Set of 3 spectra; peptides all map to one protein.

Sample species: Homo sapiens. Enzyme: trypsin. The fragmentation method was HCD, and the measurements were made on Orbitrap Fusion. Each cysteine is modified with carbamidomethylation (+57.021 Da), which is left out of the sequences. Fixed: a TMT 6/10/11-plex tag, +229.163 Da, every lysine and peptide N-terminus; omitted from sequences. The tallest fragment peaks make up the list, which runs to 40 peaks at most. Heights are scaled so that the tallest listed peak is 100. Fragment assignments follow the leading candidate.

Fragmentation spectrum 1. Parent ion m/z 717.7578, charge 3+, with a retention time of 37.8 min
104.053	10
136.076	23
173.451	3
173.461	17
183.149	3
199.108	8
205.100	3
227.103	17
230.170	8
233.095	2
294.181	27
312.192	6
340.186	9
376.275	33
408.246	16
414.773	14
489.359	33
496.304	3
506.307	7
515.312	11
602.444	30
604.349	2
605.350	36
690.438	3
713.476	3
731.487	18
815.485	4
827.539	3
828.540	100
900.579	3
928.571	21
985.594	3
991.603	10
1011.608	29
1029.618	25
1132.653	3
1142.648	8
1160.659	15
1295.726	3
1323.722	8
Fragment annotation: M immonium = 104.053, Y immonium = 136.076, int PE-CO = 199.108, int TM-CO = 205.100, int PE = 227.103, intact tag = 230.170, int TM = 233.095, int PIT-H2O = 294.181, int PIT = 312.192, int PEL = 340.186, y1 = 376.275, y5²⁺ = 414.773, y2 = 489.359, y6²⁺ = 496.304, y3 = 602.444, b3 = 605.350, y4-H2O = 713.476, y4 = 731.487, b5 = 815.485, y5 = 828.540, a6 = 900.579, b6 = 928.571, y6 = 991.603, b7-H2O = 1011.608, b7 = 1029.618, b8-H2O = 1142.648, b8 = 1160.659, a9 = 1295.726, b9 = 1323.722
Potential peptides:
* LFDLPITMYPELLK: 0.99

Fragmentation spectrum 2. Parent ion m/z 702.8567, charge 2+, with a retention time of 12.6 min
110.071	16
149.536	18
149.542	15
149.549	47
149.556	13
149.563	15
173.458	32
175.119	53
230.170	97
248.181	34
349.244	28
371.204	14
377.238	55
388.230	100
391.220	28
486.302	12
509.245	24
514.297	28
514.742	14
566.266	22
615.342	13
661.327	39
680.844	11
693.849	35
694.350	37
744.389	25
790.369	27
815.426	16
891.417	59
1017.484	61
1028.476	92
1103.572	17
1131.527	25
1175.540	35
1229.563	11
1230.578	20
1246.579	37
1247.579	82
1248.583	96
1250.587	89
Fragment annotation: H immonium = 110.071, y1 = 175.119, intact tag = 230.170, a1 = 349.244, y3-NH3 = 371.204, b1 = 377.238, y3 = 388.230, a2 = 486.302, b7²⁺ = 509.245, b2 = 514.297, y9²⁺ = 514.742, b8²⁺ = 566.266, b3 = 615.342, y6 = 661.327, p-H2O²⁺ = 693.849, p-NH3²⁺ = 694.350, b4 = 744.389, y7 = 790.369, b5 = 815.426, y8 = 891.417, b7 = 1017.484, y9 = 1028.476, b8 = 1131.527
Potential peptides:
* FHTEASDNVR: 0.99

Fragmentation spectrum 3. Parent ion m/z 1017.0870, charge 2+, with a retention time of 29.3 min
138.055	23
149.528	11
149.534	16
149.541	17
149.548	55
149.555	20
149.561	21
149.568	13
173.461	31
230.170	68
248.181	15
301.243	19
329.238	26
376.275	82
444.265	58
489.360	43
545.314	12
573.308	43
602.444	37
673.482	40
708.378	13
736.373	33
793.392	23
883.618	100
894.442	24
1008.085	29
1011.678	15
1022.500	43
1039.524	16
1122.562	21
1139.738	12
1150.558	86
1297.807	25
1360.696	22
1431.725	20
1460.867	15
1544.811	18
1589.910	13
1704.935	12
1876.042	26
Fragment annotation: intact tag = 230.170, a1 = 301.243, b1 = 329.238, y1 = 376.275, b2 = 444.265, y2 = 489.360, a3 = 545.314, b3 = 573.308, y3 = 602.444, y4 = 673.482, a4 = 708.378, b4 = 736.373, b5 = 793.392, y6 = 883.618, b6 = 894.442, p-H2O²⁺ = 1008.085, y7 = 1011.678, b7 = 1022.500, a8 = 1122.562, y8 = 1139.738, b8 = 1150.558, y10 = 1297.807, b10 = 1360.696, b11 = 1431.725, y11 = 1460.867, b12 = 1544.811, y12 = 1589.910, y13 = 1704.935
Potential peptides:
* VDEYGTQQPIALLK: 0.99

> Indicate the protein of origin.
Dynein axonemal heavy chain 10 (DNAH10, Q8IVF4).